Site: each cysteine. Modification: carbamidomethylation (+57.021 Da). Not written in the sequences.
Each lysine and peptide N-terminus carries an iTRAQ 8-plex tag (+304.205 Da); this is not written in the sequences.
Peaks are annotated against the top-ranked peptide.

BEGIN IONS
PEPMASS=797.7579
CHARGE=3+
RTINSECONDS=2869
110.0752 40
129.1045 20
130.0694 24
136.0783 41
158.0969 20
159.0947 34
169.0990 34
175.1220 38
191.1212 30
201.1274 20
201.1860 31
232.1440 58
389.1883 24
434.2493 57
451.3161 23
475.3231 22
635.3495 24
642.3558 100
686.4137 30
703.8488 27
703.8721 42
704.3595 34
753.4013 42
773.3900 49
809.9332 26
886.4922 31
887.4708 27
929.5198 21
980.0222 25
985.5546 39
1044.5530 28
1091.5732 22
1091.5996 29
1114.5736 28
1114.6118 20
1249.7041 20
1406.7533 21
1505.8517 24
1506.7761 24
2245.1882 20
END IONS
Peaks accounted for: [(642.3558, "y6"), (232.1440, "y2"), (434.2493, "b1"), (773.3900, "y7"), (703.8721, "b8^2"), (753.4013, "b9^2"), (136.0783, "immonium Y"), (985.5546, "y9"), (175.1220, "y1"), (159.0947, "immonium W"), (886.4922, "y8"), (686.4137, "b3-NH3"), (1091.5996, "b6"), (1114.5736, "y10"), (809.9332, "b10^2"), (1406.7533, "b8")]
Likeliest peptide: ELRPYQWEVIMPALEGR
P(correct): 99%
Modifications: only the fixed ones
Chemical formula: C102[13C]7H171N28[15N]O29S
Matched intensity: 53%
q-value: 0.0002
From protein: RNA helicase (DHX58, A0ABI7YE02)
Protein positions: 9-25
Protein's organism: Felis catus
Observed mass: 2390.252 Da
Stretches of unproven order: L2-Q6, P12-E15

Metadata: In terms of species, the sample is from Felis catus. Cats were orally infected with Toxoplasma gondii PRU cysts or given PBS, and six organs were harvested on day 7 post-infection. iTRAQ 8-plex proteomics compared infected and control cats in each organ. Conditions of this sample: time: 7 days post-infection. The protease here was trypsin. Instrument = TripleTOF 5600.